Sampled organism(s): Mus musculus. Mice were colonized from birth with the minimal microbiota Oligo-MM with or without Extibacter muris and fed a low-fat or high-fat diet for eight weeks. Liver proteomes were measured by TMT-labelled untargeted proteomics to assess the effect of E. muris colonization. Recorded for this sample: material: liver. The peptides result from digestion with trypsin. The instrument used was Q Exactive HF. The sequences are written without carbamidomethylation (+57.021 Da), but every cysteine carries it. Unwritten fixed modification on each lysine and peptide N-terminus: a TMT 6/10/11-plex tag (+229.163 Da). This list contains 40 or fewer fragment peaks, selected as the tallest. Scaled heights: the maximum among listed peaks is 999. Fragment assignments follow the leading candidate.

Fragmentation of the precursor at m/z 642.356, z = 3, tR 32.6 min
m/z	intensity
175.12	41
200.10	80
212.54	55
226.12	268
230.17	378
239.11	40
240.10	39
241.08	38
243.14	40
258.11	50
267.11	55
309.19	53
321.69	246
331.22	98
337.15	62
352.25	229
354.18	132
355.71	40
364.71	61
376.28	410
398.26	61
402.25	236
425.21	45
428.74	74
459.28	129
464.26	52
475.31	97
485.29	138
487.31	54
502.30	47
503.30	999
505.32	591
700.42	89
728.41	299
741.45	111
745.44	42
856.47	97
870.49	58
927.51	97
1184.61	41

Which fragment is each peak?
- y1, 376.28
- y2, 505.32
- y3(2+), 321.69
- y4, 741.45
- y5, 870.49
- b1, 331.22
- b2, 402.25
- b3, 503.30
- b5, 728.41
- b6, 856.47
- b7, 927.51
- b9, 1184.61
- y2-H2O, 487.31
- b3-H2O, 485.29
- a3, 475.31
- a5, 700.42
- internal QA, 200.10
- internal PQ, 226.12
- internal HE-CO, 239.11
- internal QE-H2O, 240.10
- internal QE, 258.11
- internal HE, 267.11
- internal PQQ, 354.18
- internal PQQA, 425.21
- intact tag, 230.17

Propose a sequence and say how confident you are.
TATPQQAQEVHEK
Posterior probability: 99%